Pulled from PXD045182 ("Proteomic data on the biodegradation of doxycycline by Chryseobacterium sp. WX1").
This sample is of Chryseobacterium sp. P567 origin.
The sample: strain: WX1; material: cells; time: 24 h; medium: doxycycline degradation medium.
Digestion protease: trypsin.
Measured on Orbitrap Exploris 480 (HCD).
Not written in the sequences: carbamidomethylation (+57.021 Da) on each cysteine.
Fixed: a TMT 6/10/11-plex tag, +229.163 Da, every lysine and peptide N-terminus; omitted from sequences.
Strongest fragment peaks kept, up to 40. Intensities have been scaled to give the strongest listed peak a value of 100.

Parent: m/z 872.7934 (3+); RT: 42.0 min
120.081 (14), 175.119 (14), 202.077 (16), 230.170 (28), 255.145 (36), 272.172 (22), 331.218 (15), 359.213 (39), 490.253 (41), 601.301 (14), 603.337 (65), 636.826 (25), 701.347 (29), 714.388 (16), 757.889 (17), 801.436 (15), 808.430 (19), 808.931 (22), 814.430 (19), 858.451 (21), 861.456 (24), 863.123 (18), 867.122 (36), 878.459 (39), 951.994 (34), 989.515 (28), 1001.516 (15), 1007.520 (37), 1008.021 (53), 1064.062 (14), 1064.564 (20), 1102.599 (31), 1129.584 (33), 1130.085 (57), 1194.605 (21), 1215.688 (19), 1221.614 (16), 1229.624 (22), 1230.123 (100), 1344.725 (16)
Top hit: EMLPTAERDEILQFIQNSPR - confident
Modified residues: only the fixed ones
Molecular formula: C111[13C]4H187N30[15N]O36S
Precursor error: +0.1 ppm
Intensity explained: 81%
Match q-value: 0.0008
Stretches of unproven order: P4-T5, A6-E7, R8-D9, Q16-N17
Fragment assignments:
| m/z | ion |
|---|---|
| 120.08 | immonium F |
| 175.12 | y(1) |
| 230.17 | whole tag |
| 255.15 | y(2)-NH3 |
| 272.17 | y(2) |
| 331.22 | a(1) |
| 359.21 | b(1) |
| 490.25 | b(2) |
| 601.30 | y(5) |
| 603.34 | b(3) |
| 636.83 | b(9)++ |
| 701.35 | b(10)++ |
| 714.39 | y(6) |
| 757.89 | b(11)++ |
| 801.44 | b(5) |
| 808.43 | y(13)++ |
| 808.93 | y(13)++ isotope |
| 814.43 | b(12)++ |
| 861.46 | y(7) |
| 867.12 | p-NH3+++ |
| 878.46 | b(13)++ |
| 951.99 | b(14)++ |
| 989.52 | y(8) |
| 1001.52 | b(7) |
| 1007.52 | y(17)++ |
| 1008.02 | y(17)++ isotope |
| 1064.06 | y(18)++ |
| 1064.56 | y(18)++ isotope |
| 1102.60 | y(9) |
| 1129.58 | b(17)++ |
| 1130.09 | b(17)++ isotope |
| 1215.69 | y(10) |
| 1344.73 | y(11) |